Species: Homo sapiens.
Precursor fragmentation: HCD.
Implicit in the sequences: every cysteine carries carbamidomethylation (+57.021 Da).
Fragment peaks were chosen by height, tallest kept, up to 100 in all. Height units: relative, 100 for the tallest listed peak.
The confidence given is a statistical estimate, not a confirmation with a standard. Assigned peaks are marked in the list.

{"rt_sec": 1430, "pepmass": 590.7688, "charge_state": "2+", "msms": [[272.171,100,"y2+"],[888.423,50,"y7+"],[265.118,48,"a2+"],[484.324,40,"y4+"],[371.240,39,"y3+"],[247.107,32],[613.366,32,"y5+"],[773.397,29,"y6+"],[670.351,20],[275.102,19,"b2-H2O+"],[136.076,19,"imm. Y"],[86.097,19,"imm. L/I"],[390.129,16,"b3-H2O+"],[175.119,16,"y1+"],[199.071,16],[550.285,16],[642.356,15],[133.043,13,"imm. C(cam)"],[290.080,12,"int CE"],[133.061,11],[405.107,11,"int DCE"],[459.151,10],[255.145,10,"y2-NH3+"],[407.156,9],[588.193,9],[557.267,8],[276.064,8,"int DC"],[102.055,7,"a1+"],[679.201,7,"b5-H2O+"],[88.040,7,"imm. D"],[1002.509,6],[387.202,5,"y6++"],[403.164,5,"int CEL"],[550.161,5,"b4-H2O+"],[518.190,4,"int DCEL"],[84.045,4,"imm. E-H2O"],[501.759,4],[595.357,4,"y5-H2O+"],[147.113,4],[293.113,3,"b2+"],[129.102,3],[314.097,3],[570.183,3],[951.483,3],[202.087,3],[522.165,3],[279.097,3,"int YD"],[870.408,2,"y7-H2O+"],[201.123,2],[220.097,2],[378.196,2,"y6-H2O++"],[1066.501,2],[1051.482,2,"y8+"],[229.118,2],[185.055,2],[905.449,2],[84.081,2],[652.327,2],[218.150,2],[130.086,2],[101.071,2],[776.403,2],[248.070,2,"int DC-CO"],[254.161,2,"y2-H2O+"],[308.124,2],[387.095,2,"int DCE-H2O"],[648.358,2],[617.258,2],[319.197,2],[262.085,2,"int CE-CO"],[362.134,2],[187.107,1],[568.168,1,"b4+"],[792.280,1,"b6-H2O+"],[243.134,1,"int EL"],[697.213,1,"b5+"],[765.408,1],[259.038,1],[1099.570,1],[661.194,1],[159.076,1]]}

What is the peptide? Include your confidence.
#1 EYDCELVPR 0.99

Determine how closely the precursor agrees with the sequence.
Using the theoretical m/z of 590.7688, one obtains an error of 0.0 ppm.

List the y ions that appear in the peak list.
y1, y2, y3, y4, y5, y6, y7 and y8.

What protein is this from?
Protein RCC2 (RCC2, Q9P258), residues 302 to 310.

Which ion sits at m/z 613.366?
The ion at m/z 613.366 is y5+, corresponding to the last 5 residues (ELVPR), charge 1+.